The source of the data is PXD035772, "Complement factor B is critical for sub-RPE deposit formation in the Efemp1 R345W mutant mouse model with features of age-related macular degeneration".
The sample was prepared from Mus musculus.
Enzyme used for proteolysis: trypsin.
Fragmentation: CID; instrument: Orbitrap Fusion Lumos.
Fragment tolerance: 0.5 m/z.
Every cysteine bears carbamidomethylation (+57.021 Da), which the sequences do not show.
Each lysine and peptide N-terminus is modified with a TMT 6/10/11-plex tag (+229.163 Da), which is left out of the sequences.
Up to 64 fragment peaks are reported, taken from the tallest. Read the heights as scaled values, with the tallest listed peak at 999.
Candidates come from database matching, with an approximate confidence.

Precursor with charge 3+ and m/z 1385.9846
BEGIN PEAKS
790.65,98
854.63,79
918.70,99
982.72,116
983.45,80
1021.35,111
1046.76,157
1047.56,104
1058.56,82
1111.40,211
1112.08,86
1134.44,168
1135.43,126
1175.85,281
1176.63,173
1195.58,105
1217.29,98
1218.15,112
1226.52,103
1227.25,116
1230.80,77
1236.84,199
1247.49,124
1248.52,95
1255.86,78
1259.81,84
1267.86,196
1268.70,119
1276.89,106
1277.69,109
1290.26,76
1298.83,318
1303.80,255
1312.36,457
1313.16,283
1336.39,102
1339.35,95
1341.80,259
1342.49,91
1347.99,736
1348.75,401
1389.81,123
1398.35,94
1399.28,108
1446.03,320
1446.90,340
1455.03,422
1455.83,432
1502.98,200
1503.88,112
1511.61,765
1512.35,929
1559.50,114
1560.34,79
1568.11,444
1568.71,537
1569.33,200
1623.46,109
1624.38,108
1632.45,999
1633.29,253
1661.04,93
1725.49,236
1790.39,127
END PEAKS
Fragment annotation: 790.65 (b11++); 854.63 (b12++); 918.70 (b13++); 982.72 (b14++); 1021.35 (y9+); 1058.56 (b7+); 1134.44 (y10+); 1135.43 (y10+ M+1); 1195.58 (b8+); 1226.52 (b18++); 1236.84 (b30+++); 1247.49 (y11+); 1248.52 (y11+ M+1); 1255.86 (b31+++); 1298.83 (b32+++); 1303.80 (b20-H2O++); 1312.36 (b20++); 1339.35 (b21-H2O++); 1341.80 (b33+++); 1347.99 (b21++); 1389.81 (b22-H2O++); 1455.03 (b23++); 1502.98 (b24-H2O++); 1511.61 (b24++); 1559.50 (b25-H2O++); 1568.71 (b25++); 1623.46 (b26-H2O++); 1632.45 (b26++); 1661.04 (b27++); 1725.49 (b28++)
Possible identities: {"RAACEQLHQQQQQQQ[+0.9840]EETTAATLLLQGEEEGEED": "15%", "RAACEQLHQQQQQQ[+0.9840]QEETTAATLLLQGEEEGEED": "15%", "RAACEQLHQQQQQ[+0.9840]QQEETTAATLLLQGEEEGEED": "15%", "RAACEQLHQQQQ[+0.9840]QQQEETTAATLLLQGEEEGEED": "10%"}
Precursor neutral mass: 4154.932 Da